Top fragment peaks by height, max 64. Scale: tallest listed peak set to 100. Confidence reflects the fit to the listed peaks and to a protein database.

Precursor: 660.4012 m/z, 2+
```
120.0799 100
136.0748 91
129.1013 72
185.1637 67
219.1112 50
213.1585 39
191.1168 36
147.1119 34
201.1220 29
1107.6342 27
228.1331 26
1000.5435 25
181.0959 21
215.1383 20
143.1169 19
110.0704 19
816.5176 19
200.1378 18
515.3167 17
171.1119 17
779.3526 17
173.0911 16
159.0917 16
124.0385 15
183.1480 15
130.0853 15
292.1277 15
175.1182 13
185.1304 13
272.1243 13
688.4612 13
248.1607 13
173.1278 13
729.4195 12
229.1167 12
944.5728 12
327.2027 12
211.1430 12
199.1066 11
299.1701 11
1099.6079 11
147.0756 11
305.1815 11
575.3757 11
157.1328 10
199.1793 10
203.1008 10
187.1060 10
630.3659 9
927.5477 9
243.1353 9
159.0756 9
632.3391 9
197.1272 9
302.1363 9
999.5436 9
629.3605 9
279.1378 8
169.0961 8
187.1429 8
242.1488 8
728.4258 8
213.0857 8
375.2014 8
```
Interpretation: IVYQQLTLITK 99%
Mods: none; Chemical formula: C62H106N14O17; Precursor mass error: +1.4 ppm; Share of listed intensity explained: 35%; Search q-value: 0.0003; Measured neutral mass: 1318.788 Da; Residues the ladder does not order: I1-V2, T7-I9
Marked peaks:
- 129.1013: y_1-H2O
- 130.0853: y_1-NH3
- 136.0748: Imm-Y
- 147.1119: y_1
- 185.1637: a_2
- 213.1585: b_2
- 248.1607: y_2
- 575.3757: y_5
- 632.3391: b_5
- 688.4612: y_6
- 816.5176: y_7
- 927.5477: y_8-NH3
- 944.5728: y_8
- 1107.6342: y_9
Likely interfering peptide: FAVGDVVNPITGK, 2+, precursor 658.86. Ions: b_2 219.1112, y_3 305.1815, b_4 375.2014, y_5 515.3167, y_6 629.3605, y_7 728.4258, y_10 999.5436

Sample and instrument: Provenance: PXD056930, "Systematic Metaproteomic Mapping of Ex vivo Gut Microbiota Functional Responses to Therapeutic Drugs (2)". Sample details: organism: human gut metagenome; material: feces (ex vivo cultured gut microbiota). Proteolytic enzyme: trypsin. Acquisition: HCD on Orbitrap Exploris 480.